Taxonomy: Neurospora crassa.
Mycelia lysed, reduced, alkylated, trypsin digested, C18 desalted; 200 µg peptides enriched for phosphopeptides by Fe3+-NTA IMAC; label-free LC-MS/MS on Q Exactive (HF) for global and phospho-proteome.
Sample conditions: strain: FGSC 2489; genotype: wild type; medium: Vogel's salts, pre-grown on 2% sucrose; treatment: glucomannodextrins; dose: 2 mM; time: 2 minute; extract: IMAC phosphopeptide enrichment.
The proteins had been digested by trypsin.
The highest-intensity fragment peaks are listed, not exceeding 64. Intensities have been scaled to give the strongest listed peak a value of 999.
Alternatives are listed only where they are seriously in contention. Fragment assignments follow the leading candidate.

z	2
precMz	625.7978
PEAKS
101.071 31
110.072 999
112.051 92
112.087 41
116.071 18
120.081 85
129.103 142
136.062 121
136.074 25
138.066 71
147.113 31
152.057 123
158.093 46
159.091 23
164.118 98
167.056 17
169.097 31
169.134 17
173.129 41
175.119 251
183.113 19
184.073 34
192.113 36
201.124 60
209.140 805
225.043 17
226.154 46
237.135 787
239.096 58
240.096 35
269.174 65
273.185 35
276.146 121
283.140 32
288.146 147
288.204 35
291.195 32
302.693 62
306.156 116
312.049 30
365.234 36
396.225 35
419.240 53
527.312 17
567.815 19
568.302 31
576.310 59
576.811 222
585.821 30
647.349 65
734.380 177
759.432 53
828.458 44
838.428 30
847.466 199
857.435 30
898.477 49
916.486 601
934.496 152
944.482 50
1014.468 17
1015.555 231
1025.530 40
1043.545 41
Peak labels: y1+ 175.119 | y2+ 288.204 | y5+ 576.310 | y6+ 647.349 | y7+ 734.380 | y8+ 847.466 | y9+ 1014.468 | b2+ 237.135 | y1-NH3+ 158.093 | y9-H3PO4+ 916.486 | y10-H3PO4+ 1015.555 | b3-H3PO4+ 306.156 | b4-H3PO4+ 419.240 | a2+ 209.140 | p-H3PO4++ 576.811 | int(LS-CO) 173.129 | int(LS-H2O) 183.113 | int(LS) 201.124 | immonium H 110.072 | immonium R-NH3 112.087
Proposed peptides: {"HVS[+79.9663]LSASNSLR": "99%"}
Modifications: phosphorylation on S3
Chemical formula: C48H84N17O20P
Calculated monoisotopic mass: 1249.5816 Da
Precursor mass error: -0.5 ppm
Explained intensity: 67%
Bond coverage: 7 of 10
From protein: Triacylglycerol lipase (NCU02148, Q7SER8)
Position in protein: 464-474